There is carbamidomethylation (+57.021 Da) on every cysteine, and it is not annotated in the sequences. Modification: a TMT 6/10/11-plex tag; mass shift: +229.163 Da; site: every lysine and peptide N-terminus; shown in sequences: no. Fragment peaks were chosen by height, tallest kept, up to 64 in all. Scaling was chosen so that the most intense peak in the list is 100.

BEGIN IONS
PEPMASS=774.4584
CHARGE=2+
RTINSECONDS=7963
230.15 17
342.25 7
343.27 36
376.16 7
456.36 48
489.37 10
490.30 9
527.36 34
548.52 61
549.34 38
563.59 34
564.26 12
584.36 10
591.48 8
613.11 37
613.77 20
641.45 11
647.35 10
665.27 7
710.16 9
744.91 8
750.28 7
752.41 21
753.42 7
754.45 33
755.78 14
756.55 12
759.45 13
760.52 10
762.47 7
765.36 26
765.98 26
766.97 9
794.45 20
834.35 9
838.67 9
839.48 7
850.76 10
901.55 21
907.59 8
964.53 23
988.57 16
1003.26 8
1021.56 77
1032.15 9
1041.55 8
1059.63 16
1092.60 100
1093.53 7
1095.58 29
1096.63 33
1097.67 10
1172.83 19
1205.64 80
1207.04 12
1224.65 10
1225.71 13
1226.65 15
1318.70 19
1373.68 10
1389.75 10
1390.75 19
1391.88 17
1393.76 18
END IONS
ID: LLAGGLFSALSNR (confidence 99%)
Theoretical neutral mass: 1546.9034 Da
Precursor error: -0.8 ppm
Cleavages seen: 11 of 12
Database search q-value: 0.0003
Taxon: Homo sapiens
Measured neutral mass: 1546.902 Da
Order taken from the database: S11-N12
Matched peaks:
- y11, 1092.60
- y12, 1205.64
- y10, 1021.56
- b2, 456.36
- b1, 343.27
- b3, 527.36
- b6, 754.45
- parent-H2O++, 765.36
- y9, 964.53
- b7, 901.55
- y7, 794.45
- b10, 1172.83
- b8, 988.57
- b9, 1059.63
- b5, 641.45
- y4, 489.37
- b4, 584.36
- b12, 1373.68
- y6, 647.35
- y8, 907.59
- b9-H2O, 1041.55
- y3, 376.16
- y11 13C, 1093.53

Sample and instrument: Organism of origin: Homo sapiens. Experimental condition: fraction: 18. Proteolysis was carried out with trypsin. Setup: Orbitrap Fusion Lumos, CID. Expect fragment mass errors of up to 0.5 m/z.